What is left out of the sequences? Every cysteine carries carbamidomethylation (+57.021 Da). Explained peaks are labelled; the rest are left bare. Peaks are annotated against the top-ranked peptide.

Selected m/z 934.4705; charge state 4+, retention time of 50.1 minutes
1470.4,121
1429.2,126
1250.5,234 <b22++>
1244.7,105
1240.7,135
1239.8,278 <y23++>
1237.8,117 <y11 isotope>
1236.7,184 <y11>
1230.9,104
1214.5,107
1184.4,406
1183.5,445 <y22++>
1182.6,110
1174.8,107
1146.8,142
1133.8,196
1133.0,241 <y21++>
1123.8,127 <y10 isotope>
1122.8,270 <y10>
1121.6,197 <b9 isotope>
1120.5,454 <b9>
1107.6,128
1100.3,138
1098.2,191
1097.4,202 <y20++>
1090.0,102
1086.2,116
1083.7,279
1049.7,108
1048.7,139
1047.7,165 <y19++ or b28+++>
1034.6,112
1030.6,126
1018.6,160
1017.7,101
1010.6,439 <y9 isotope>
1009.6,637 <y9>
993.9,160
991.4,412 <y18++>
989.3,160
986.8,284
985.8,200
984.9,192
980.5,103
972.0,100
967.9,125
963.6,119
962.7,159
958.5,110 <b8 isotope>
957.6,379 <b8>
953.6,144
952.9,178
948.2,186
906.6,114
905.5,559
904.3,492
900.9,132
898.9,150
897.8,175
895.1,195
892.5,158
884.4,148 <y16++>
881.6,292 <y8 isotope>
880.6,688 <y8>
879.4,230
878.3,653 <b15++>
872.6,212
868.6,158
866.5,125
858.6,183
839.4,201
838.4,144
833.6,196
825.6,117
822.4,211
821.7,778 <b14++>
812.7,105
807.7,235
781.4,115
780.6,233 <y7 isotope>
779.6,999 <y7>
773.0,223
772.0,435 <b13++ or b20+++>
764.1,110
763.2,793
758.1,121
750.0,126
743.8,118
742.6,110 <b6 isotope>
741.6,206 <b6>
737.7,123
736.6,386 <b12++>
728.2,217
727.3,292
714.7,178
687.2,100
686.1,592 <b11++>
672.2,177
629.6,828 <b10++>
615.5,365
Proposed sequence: LDRENISEYHLTAVIVDKDTGENLETPSSFTIK, confident, 99%
Mass error: -4.2 ppm
Backbone bonds with an ion: 15 of 32
Organism: Homo sapiens
Precursor neutral mass: 3733.853 Da

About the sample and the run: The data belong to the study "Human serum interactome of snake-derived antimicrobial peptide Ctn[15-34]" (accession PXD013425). Species of origin: Homo sapiens. Protein digestion was performed with trypsin. Peptides were fragmented with CID and the spectra were recorded on LTQ Orbitrap Velos. Fragment m/z values are accurate only to about 0.5.